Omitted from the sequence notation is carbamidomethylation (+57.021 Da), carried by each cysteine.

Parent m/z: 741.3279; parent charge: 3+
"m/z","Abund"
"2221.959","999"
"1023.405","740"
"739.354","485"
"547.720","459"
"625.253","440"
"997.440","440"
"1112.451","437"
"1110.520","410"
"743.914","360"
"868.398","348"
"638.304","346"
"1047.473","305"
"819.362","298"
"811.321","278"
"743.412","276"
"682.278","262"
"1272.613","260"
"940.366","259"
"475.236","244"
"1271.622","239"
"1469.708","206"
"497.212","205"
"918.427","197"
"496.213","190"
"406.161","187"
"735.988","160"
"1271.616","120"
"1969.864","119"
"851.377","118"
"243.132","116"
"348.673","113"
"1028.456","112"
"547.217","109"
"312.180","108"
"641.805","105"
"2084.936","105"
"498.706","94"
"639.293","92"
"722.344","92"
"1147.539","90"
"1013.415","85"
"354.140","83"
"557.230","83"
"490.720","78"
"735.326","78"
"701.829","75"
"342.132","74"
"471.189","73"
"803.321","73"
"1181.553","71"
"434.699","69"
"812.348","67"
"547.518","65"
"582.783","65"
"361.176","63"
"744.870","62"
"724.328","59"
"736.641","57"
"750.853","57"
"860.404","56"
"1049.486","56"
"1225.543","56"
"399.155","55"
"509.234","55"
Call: HDTAAEGEETALEETYYHR (0.99)
Modifications: none
Molecular formula: C94H136N26O37
Theoretical neutral mass: 2220.9560 Da
Precursor error: +2.7 ppm
Explained intensity: 63%
Bonds covered: 16 of 18
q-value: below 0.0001
Source protein: Myo-inositol catabolism protein IolB (iolB, A0A0H3C7W4)
Species: Caulobacter vibrioides
Measured neutral mass: 2220.962 Da
Order not fixed by the main ion series: H18-R19
Explained peaks: 243.132 = LE internal, 312.180 = y2, 354.140 = b3, 361.176 = y5-H2O²⁺, 406.161 = b8²⁺, 434.699 = y6²⁺, 475.236 = y3, 496.213 = b5, 547.720 = b11-H2O²⁺, 625.253 = b6, 638.304 = y4, 641.805 = y10²⁺, 682.278 = b7, 735.326 = precursor-H2O³⁺, 739.354 = y5, 811.321 = b8, 851.377 = y6-NH3, 868.398 = y6, 940.366 = b9, 997.440 = y7, 1023.405 = b10-H2O, 1110.520 = y8, 1112.451 = b11, 1181.553 = y9, 1225.543 = b12, 1969.864 = y17, 2084.936 = y18, 2221.959 = precursor

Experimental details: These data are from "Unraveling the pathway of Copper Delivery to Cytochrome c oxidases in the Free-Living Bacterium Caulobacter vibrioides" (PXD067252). The sample under study is from Caulobacter vibrioides NA1000. Recorded for this sample: strain: NA1000; material: whole cells. Proteins were cut into peptides with trypsin. Instrument | timsTOF Pro.